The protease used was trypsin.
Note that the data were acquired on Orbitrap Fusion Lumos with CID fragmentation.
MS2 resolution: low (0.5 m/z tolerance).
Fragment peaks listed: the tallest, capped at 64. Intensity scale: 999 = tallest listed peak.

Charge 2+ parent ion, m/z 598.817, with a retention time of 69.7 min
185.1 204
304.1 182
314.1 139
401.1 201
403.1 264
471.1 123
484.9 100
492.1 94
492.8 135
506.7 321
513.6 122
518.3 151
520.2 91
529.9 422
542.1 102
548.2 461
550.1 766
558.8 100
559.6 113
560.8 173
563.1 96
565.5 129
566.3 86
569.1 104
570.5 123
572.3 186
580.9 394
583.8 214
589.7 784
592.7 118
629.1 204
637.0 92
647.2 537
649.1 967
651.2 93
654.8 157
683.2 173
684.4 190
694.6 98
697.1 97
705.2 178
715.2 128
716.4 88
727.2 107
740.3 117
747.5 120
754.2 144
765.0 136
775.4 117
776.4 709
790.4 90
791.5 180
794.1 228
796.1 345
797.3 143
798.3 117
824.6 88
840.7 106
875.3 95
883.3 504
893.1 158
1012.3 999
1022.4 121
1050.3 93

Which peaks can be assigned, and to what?
1012.3: y8+
649.1: y5+
589.7: precursor-H2O++
550.1: y4+
647.2: b6+
883.3: y7+
548.2: b5+
796.1: y6+
506.7: y8++
403.1: y3+
794.1: b7+
629.1: b6-H2O+
185.1: b2+
401.1: b4+
304.1: y2+
893.1: b8+
314.1: b3+
1022.4: b9+
563.1: y9++
875.3: b8-H2O+

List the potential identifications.
AIESFVFVER
How sure: 99%